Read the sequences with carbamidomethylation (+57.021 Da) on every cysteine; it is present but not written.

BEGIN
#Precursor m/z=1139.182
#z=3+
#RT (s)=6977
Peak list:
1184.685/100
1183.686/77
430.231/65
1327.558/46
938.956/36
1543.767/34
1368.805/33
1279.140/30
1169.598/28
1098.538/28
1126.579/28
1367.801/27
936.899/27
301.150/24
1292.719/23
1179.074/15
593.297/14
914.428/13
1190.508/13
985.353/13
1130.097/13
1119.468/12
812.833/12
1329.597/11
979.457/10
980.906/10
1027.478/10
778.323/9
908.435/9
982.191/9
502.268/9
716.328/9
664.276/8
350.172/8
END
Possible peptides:
1. SFMDGFRYDAHPMSMVSSTVAALSSFYPDAK (prob. 90%)
PTMs: none | Elemental formula: C152H223N37O47S3 | Intensity explained: 39% | Cleavages seen: 10 of 30 | Species: Myxococcus xanthus | Precursor neutral mass: 3414.524 Da
Interpreted peaks: y4 at 430.231 | y5 at 593.297 | b11²⁺ at 664.276 | b13²⁺ at 778.323 | b14-H2O²⁺ at 812.833 | y8 at 914.428 | b16²⁺ at 936.899 | y10 at 1098.538 | b9 at 1119.468 | y11 at 1169.598 | b10 at 1190.508 | b11 at 1327.558 | b25-H2O²⁺ at 1329.597 | y15 at 1543.767

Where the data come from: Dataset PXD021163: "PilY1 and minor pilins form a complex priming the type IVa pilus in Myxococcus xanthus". Taxonomy: Myxococcus xanthus DK 1622. Sample conditions: strain: DK1622 derivative. Digestion enzyme: trypsin. The measurements were made on Q Exactive.